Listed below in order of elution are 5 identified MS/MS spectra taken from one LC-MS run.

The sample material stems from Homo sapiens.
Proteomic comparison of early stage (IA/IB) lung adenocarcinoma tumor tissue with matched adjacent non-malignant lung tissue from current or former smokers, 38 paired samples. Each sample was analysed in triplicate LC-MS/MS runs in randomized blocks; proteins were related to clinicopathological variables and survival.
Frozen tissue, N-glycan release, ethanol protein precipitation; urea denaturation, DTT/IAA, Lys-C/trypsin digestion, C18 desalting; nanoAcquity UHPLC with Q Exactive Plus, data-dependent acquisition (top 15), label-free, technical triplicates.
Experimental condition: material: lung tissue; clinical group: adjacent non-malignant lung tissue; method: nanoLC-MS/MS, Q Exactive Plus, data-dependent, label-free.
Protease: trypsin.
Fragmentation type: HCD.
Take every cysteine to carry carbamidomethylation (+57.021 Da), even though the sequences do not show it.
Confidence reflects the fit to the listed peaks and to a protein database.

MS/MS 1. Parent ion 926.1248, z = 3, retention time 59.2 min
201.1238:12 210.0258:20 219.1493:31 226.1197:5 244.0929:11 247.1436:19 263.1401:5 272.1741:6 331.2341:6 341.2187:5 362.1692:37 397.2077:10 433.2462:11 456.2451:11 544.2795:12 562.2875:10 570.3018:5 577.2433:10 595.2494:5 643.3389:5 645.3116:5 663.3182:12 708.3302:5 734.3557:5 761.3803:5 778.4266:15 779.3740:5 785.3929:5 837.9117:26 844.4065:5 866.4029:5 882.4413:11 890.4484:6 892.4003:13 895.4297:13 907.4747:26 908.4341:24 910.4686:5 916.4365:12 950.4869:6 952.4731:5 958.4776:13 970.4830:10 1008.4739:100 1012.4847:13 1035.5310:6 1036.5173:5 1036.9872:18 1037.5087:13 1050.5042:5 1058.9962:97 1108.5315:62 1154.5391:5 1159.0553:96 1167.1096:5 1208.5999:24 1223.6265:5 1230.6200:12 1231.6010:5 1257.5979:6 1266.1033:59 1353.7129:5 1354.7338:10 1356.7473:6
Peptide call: FVNVTVTPEDQCRPNNVCTGVLTR (good, 90%)
Chemical formula: C116H190N36O39S2
Precursor mass error: +3.4 ppm
Bonds covered: 8 of 23
Fragment assignments:
201.1238 12 VT internal
210.0258 20 unknown
219.1493 31 a2
226.1197 5 unknown
244.0929 11 DQ internal
247.1436 19 b2
263.1401 5 unknown
272.1741 6 unknown
331.2341 6 unknown
341.2187 5 unknown
362.1692 37 unknown
397.2077 10 unknown
433.2462 11 unknown
456.2451 11 unknown
544.2795 12 b5-NH3
562.2875 10 unknown
570.3018 5 unknown
577.2433 10 unknown
595.2494 5 unknown
643.3389 5 b6-NH3
645.3116 5 unknown
663.3182 12 unknown
708.3302 5 unknown
734.3557 5 unknown
761.3803 5 unknown
778.4266 15 unknown
779.3740 5 unknown
785.3929 5 unknown
837.9117 26 y14²⁺
844.4065 5 unknown
866.4029 5 unknown
882.4413 11 unknown
890.4484 6 unknown
892.4003 13 unknown
895.4297 13 y15²⁺
907.4747 26 unknown
908.4341 24 unknown
910.4686 5 unknown
916.4365 12 unknown
950.4869 6 unknown
952.4731 5 unknown
958.4776 13 unknown
970.4830 10 b9-NH3
1008.4739 100 y17²⁺
1012.4847 13 unknown
1035.5310 6 unknown
1036.5173 5 unknown
1036.9872 18 unknown
1037.5087 13 unknown
1050.5042 5 unknown
1058.9962 97 y18²⁺
1108.5315 62 y19²⁺
1154.5391 5 unknown
1159.0553 96 y20²⁺
1167.1096 5 unknown
1208.5999 24 y21²⁺
1223.6265 5 unknown
1230.6200 12 unknown
1231.6010 5 unknown
1257.5979 6 unknown
1266.1033 59 unknown
1353.7129 5 unknown
1354.7338 10 unknown
1356.7473 6 unknown

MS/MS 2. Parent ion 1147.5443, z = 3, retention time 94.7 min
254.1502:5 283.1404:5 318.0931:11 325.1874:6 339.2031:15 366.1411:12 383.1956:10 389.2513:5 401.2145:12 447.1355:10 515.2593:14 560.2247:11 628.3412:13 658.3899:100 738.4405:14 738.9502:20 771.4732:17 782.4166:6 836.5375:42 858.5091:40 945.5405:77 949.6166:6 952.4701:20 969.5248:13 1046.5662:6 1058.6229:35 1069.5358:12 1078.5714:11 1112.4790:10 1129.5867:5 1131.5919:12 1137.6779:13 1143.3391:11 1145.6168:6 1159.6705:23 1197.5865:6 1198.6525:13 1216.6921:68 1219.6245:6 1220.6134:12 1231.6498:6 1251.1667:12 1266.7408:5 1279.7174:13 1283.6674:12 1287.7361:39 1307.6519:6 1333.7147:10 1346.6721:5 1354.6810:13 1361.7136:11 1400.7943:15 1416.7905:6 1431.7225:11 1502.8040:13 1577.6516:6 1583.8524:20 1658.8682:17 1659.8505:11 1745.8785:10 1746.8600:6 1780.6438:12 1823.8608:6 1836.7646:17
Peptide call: SDDELLDDFFHDQSTATSQAGTLSSIPTALTR selected as M+1 (good, 90%)
Chemical formula: C146H227N39O57
Bonds covered: 15 of 31
Fragment assignments:
254.1502 5 unknown
283.1404 5 unknown
318.0931 11 b3
325.1874 6 unknown
339.2031 15 unknown
366.1411 12 unknown
383.1956 10 unknown
389.2513 5 y3
401.2145 12 unknown
447.1355 10 b4
515.2593 14 unknown
560.2247 11 b5
628.3412 13 unknown
658.3899 100 y6
738.4405 14 unknown
738.9502 20 unknown
771.4732 17 y7
782.4166 6 unknown
836.5375 42 unknown
858.5091 40 y8
945.5405 77 y9
949.6166 6 unknown
952.4701 20 unknown
969.5248 13 unknown
1046.5662 6 unknown
1058.6229 35 y10
1069.5358 12 unknown
1078.5714 11 unknown
1112.4790 10 b20²⁺
1129.5867 5 unknown
1131.5919 12 unknown
1137.6779 13 unknown
1143.3391 11 unknown
1145.6168 6 unknown
1159.6705 23 y11
1197.5865 6 unknown
1198.6525 13 unknown
1216.6921 68 y12
1219.6245 6 unknown
1220.6134 12 unknown
1231.6498 6 unknown
1251.1667 12 unknown
1266.7408 5 unknown
1279.7174 13 unknown
1283.6674 12 unknown
1287.7361 39 y13
1307.6519 6 unknown
1333.7147 10 unknown
1346.6721 5 unknown
1354.6810 13 unknown
1361.7136 11 unknown
1400.7943 15 unknown
1416.7905 6 unknown
1431.7225 11 y27-H2O²⁺
1502.8040 13 y15
1577.6516 6 b13
1583.8524 20 unknown
1658.8682 17 unknown
1659.8505 11 unknown
1745.8785 10 unknown
1746.8600 6 unknown
1780.6438 12 unknown
1823.8608 6 unknown
1836.7646 17 b16

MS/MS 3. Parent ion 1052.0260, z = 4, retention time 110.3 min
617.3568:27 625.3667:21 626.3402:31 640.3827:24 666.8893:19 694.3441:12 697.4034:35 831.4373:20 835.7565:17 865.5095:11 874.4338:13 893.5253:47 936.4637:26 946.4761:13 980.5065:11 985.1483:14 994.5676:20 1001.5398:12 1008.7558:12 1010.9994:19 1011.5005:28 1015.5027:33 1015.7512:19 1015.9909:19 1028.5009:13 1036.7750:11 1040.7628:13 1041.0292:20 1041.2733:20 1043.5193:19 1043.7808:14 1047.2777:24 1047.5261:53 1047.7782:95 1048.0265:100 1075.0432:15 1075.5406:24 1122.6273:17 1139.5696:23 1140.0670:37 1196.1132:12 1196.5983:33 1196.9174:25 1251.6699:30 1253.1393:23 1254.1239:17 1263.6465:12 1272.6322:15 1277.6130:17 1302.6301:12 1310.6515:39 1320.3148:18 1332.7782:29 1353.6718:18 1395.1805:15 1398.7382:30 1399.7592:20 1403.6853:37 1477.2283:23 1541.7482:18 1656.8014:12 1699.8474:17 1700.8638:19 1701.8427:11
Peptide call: LREQLGPVTQEFWDNLEKETEGLRQEMSKDLEEVK selected as M+1 (good, 90%)
Chemical formula: C182H291N49O63S
Bonds covered: 17 of 34
Fragment assignments:
617.3568 27 y5
625.3667 21 unknown
626.3402 31 b11²⁺
640.3827 24 b5
666.8893 19 unknown
694.3441 12 unknown
697.4034 35 b6
831.4373 20 y14²⁺
835.7565 17 y21³⁺
865.5095 11 unknown
874.4338 13 unknown
893.5253 47 b8
936.4637 26 unknown
946.4761 13 y16²⁺
980.5065 11 unknown
985.1483 14 y24³⁺
994.5676 20 b9
1001.5398 12 unknown
1008.7558 12 unknown
1010.9994 19 y17²⁺
1011.5005 28 y17²⁺ iso1
1015.5027 33 unknown
1015.7512 19 unknown
1015.9909 19 unknown
1028.5009 13 b17²⁺
1036.7750 11 unknown
1040.7628 13 unknown
1041.0292 20 unknown
1041.2733 20 unknown
1043.5193 19 unknown
1043.7808 14 unknown
1047.2777 24 precursor-H2O⁴⁺
1047.5261 53 precursor-NH3⁴⁺
1047.7782 95 precursor-NH3⁴⁺ iso1
1048.0265 100 precursor-NH3⁴⁺ iso2
1075.0432 15 y18²⁺
1075.5406 24 y18²⁺ iso1
1122.6273 17 b10
1139.5696 23 y19²⁺
1140.0670 37 y19²⁺ iso1
1196.1132 12 y20²⁺
1196.5983 33 b30³⁺
1196.9174 25 unknown
1251.6699 30 b11
1253.1393 23 y21²⁺
1254.1239 17 unknown
1263.6465 12 unknown
1272.6322 15 unknown
1277.6130 17 unknown
1302.6301 12 unknown
1310.6515 39 y22²⁺
1320.3148 18 b33³⁺
1332.7782 29 unknown
1353.6718 18 unknown
1395.1805 15 y23-NH3²⁺
1398.7382 30 b12
1399.7592 20 unknown
1403.6853 37 y23²⁺
1477.2283 23 y24²⁺
1541.7482 18 y25²⁺
1656.8014 12 unknown
1699.8474 17 b14
1700.8638 19 b14 iso1
1701.8427 11 unknown

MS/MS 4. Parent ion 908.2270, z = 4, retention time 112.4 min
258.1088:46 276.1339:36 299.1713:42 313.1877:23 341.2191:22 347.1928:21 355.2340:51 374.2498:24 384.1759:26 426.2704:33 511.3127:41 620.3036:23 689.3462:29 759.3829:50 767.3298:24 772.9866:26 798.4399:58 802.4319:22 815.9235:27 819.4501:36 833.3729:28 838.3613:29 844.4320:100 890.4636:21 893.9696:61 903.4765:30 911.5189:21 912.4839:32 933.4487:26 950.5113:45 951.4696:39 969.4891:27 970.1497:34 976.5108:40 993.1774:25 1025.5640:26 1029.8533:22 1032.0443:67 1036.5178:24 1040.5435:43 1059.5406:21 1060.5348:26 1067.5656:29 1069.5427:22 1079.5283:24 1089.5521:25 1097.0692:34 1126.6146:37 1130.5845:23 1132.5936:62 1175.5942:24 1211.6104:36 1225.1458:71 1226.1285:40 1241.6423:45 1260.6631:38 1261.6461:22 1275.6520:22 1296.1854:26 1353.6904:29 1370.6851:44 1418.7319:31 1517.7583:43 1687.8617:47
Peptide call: ILQAVQAAEDAAGQALQQADHTWATVVRQGLVDR (good, 90%)
Chemical formula: C156H253N49O51
Precursor mass error: +2.2 ppm
Bonds covered: 14 of 33
Fragment assignments:
258.1088 46 DAA internal
276.1339 36 unknown
299.1713 42 QAV internal
313.1877 23 LQA internal
341.2191 22 unknown
347.1928 21 unknown
355.2340 51 b3
374.2498 24 unknown
384.1759 26 unknown
426.2704 33 b4
511.3127 41 unknown
620.3036 23 unknown
689.3462 29 unknown
759.3829 50 unknown
767.3298 24 unknown
772.9866 26 unknown
798.4399 58 unknown
802.4319 22 unknown
815.9235 27 unknown
819.4501 36 y14²⁺
833.3729 28 unknown
838.3613 29 unknown
844.4320 100 unknown
890.4636 21 unknown
893.9696 61 unknown
903.4765 30 y16-H2O²⁺
911.5189 21 unknown
912.4839 32 y16²⁺
933.4487 26 unknown
950.5113 45 unknown
951.4696 39 unknown
969.4891 27 y27³⁺
970.1497 34 unknown
976.5108 40 y17²⁺
993.1774 25 y28³⁺
1025.5640 26 unknown
1029.8533 22 unknown
1032.0443 67 y18-NH3²⁺
1036.5178 24 unknown
1040.5435 43 y18²⁺
1059.5406 21 unknown
1060.5348 26 unknown
1067.5656 29 unknown
1069.5427 22 unknown
1079.5283 24 unknown
1089.5521 25 unknown
1097.0692 34 y19²⁺
1126.6146 37 unknown
1130.5845 23 unknown
1132.5936 62 y20²⁺
1175.5942 24 unknown
1211.6104 36 unknown
1225.1458 71 y22²⁺
1226.1285 40 unknown
1241.6423 45 unknown
1260.6631 38 y23²⁺
1261.6461 22 unknown
1275.6520 22 unknown
1296.1854 26 y24²⁺
1353.6904 29 y25²⁺
1370.6851 44 unknown
1418.7319 31 unknown
1517.7583 43 unknown
1687.8617 47 unknown

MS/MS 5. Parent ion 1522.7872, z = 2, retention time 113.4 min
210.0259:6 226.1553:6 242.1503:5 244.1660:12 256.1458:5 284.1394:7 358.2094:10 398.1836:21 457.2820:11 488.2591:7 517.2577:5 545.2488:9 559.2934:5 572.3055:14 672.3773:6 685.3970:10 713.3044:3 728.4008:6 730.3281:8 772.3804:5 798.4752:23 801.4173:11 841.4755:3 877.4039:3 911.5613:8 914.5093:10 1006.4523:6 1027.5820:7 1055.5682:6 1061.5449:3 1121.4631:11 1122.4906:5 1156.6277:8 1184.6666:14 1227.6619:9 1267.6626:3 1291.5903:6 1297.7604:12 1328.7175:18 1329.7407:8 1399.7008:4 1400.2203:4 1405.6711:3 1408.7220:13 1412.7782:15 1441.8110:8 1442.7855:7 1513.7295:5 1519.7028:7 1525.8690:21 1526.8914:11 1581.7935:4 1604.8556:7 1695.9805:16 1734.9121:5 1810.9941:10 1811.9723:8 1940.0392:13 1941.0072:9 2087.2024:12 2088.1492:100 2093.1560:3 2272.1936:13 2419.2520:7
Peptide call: NIPWNFGQFEDGILDICLILLDVNPK selected as M+1 (good, 90%)
Chemical formula: C141H215N33O40S
Bonds covered: 17 of 25
Fragment assignments:
210.0259 6 unknown
226.1553 6 y2-H2O
242.1503 5 unknown
244.1660 12 y2
256.1458 5 unknown
284.1394 7 unknown
358.2094 10 y3
398.1836 21 PWN internal
457.2820 11 y4
488.2591 7 unknown
517.2577 5 unknown
545.2488 9 PWNF internal
559.2934 5 unknown
572.3055 14 y5
672.3773 6 unknown
685.3970 10 y6
713.3044 3 unknown
728.4008 6 unknown
730.3281 8 PWNFGQ internal
772.3804 5 b6
798.4752 23 y7
801.4173 11 unknown
841.4755 3 unknown
877.4039 3 unknown
911.5613 8 y8
914.5093 10 unknown
1006.4523 6 unknown
1027.5820 7 unknown
1055.5682 6 unknown
1061.5449 3 unknown
1121.4631 11 unknown
1122.4906 5 unknown
1156.6277 8 unknown
1184.6666 14 y10
1227.6619 9 unknown
1267.6626 3 unknown
1291.5903 6 unknown
1297.7604 12 y11
1328.7175 18 unknown
1329.7407 8 unknown
1399.7008 4 y24-H2O²⁺
1400.2203 4 y24-NH3²⁺
1405.6711 3 unknown
1408.7220 13 y24²⁺
1412.7782 15 y12
1441.8110 8 unknown
1442.7855 7 unknown
1513.7295 5 unknown
1519.7028 7 unknown
1525.8690 21 y13
1526.8914 11 unknown
1581.7935 4 unknown
1604.8556 7 unknown
1695.9805 16 y15
1734.9121 5 unknown
1810.9941 10 y16
1811.9723 8 unknown
1940.0392 13 y17
1941.0072 9 unknown
2087.2024 12 unknown
2088.1492 100 unknown
2093.1560 3 unknown
2272.1936 13 y20
2419.2520 7 y21